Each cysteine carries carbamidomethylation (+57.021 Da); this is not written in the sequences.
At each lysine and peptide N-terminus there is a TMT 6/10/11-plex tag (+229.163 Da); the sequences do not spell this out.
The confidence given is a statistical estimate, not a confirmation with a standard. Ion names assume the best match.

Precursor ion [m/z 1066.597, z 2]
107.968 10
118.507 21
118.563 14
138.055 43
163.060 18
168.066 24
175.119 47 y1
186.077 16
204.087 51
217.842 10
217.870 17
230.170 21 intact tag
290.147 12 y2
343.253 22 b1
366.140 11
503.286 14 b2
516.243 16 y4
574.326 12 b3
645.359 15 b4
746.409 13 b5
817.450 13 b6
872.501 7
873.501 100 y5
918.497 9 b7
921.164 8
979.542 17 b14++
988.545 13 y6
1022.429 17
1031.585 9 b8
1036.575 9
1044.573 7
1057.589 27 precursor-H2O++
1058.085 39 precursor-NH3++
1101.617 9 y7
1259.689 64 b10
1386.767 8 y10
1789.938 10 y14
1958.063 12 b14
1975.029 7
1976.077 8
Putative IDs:
- LCAATATILDKPEDR: 99%
Elemental formula: C86[13C]8H160N22[15N]2O29S | Monoisotopic mass: 2131.1713 Da | Explained intensity: 63% | Cleavages seen: 13 of 14 | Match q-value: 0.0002 | Protein: D-dopachrome decarboxylase (Ddt, P80254) | Position in protein: 23-37 | Protein's organism: Rattus norvegicus | Stretches of unproven order: P12-E13

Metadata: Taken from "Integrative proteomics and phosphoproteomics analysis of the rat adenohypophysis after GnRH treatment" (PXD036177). Sample species: Rattus norvegicus. Sample details: material: adenohypophysis; multiplexed conditions: negative control and GnRH (gonadorelin) treated. Protein cleavage by trypsin. Instrument: Q Exactive HF (fragmentation by HCD).